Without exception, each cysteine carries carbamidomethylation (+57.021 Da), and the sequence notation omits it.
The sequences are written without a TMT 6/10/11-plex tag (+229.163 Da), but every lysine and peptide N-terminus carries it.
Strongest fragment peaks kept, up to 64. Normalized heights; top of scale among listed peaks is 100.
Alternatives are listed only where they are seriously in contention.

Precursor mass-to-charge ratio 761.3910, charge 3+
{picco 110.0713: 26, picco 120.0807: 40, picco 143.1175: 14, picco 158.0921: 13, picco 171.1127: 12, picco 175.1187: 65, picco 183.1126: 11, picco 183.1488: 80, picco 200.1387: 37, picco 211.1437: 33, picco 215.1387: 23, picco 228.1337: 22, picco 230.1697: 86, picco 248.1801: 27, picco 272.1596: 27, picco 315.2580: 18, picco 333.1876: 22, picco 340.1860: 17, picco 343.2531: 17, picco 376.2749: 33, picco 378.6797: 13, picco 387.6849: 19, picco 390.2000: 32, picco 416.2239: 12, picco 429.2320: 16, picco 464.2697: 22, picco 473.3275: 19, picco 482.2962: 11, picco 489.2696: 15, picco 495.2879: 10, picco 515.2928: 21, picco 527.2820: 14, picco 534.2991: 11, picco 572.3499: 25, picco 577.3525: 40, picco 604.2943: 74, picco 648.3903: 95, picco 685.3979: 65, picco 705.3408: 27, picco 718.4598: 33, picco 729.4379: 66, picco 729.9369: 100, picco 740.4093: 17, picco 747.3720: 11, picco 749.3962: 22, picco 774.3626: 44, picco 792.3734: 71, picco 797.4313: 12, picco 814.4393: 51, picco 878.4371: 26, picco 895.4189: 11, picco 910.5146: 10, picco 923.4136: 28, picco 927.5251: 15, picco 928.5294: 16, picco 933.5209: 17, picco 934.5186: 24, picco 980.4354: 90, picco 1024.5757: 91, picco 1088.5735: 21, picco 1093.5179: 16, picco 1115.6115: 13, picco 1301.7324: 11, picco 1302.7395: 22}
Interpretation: CVDTSMGLTPLEGLVM(ox)GTR (prob. 0.90)
Calculated mass: 2281.1319 Da | Precursor mass error: +8.4 ppm | Matched intensity: 49% | Backbone bonds with an ion: 13 of 18 | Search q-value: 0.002 | Observed mass: 2281.151 Da | Stretches of unproven order: P10-L11, G13-M16, G17-T18
Marked peaks:
{picco 110.0713: 26 (none), picco 120.0807: 40 (none), picco 143.1175: 14 (none), picco 158.0921: 13 (y1-NH3), picco 171.1127: 12 (none), picco 175.1187: 65 (y1), picco 183.1126: 11 (none), picco 183.1488: 80 (none), picco 200.1387: 37 (none), picco 211.1437: 33 (none), picco 215.1387: 23 (none), picco 228.1337: 22 (none), picco 230.1697: 86 (whole tag), picco 248.1801: 27 (none), picco 272.1596: 27 (internal-GLT), picco 315.2580: 18 (none), picco 333.1876: 22 (y3), picco 340.1860: 17 (internal-PLE), picco 343.2531: 17 (none), picco 376.2749: 33 (none), picco 378.6797: 13 (none), picco 387.6849: 19 (none), picco 390.2000: 32 (b1), picco 416.2239: 12 (y4-CH4SO), picco 429.2320: 16 (none), picco 464.2697: 22 (none), picco 473.3275: 19 (none), picco 482.2962: 11 (none), picco 489.2696: 15 (b2), picco 495.2879: 10 (none), picco 515.2928: 21 (y5-CH4SO), picco 527.2820: 14 (none), picco 534.2991: 11 (none), picco 572.3499: 25 (none), picco 577.3525: 40 (none), picco 604.2943: 74 (b3), picco 648.3903: 95 (none), picco 685.3979: 65 (y7-CH4SO), picco 705.3408: 27 (b4), picco 718.4598: 33 (none), picco 729.4379: 66 (none), picco 729.9369: 100 (none), picco 740.4093: 17 (none), picco 747.3720: 11 (none), picco 749.3962: 22 (y7), picco 774.3626: 44 (b5-H2O), picco 792.3734: 71 (b5), picco 797.4313: 12 (none), picco 814.4393: 51 (y8-CH4SO), picco 878.4371: 26 (y8), picco 895.4189: 11 (a6), picco 910.5146: 10 (none), picco 923.4136: 28 (b6), picco 927.5251: 15 (y9-CH4SO), picco 928.5294: 16 (y9-CH4SO isotope), picco 933.5209: 17 (none), picco 934.5186: 24 (none), picco 980.4354: 90 (b7), picco 1024.5757: 91 (y10-CH4SO), picco 1088.5735: 21 (y10), picco 1093.5179: 16 (b8), picco 1115.6115: 13 (none), picco 1301.7324: 11 (none), picco 1302.7395: 22 (none)}

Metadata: Peptides were generated by digestion with trypsin.